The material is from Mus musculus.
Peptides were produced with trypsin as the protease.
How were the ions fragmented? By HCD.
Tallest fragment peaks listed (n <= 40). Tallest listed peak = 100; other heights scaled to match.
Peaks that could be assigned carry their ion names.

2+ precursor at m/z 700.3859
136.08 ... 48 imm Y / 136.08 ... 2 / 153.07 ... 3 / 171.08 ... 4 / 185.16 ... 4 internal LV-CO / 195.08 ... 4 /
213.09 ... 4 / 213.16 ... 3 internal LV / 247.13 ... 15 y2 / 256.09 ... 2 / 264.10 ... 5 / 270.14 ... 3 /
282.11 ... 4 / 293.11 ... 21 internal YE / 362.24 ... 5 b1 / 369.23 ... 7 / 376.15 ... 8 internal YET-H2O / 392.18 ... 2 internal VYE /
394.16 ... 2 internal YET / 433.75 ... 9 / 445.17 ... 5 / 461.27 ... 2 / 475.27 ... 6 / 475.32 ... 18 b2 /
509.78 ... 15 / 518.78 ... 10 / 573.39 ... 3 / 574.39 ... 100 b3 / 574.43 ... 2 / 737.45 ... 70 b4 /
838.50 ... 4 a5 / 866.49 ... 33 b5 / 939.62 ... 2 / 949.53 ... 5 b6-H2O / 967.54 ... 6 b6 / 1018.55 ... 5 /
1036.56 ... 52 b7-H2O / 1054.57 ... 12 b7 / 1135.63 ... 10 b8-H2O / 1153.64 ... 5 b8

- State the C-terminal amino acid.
  Aspartate, D.

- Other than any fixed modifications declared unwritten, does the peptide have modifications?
  Yes, namely a TMTpro tag on the N-terminus.

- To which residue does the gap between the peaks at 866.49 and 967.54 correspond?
  They sit 101.05 apart, and that matches threonine (T) (residue mass 101.05).

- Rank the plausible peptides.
  (tmtpro)-GLVYETSVLD
Confidence in the match: secure

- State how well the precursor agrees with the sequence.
  m/z calculated: 700.3856. Resulting error: +0.4 ppm.

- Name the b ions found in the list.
  b1, b2, b3, b4, b5, b6, b7 and b8.

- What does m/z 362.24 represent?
  m/z 362.24, ion b1, the first residue (G), charge 1+.

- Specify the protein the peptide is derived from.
  Citrate synthase, mitochondrial (Cs, Q9CZU6), residues 77 to 86; it is shared, with other genes numbering 1.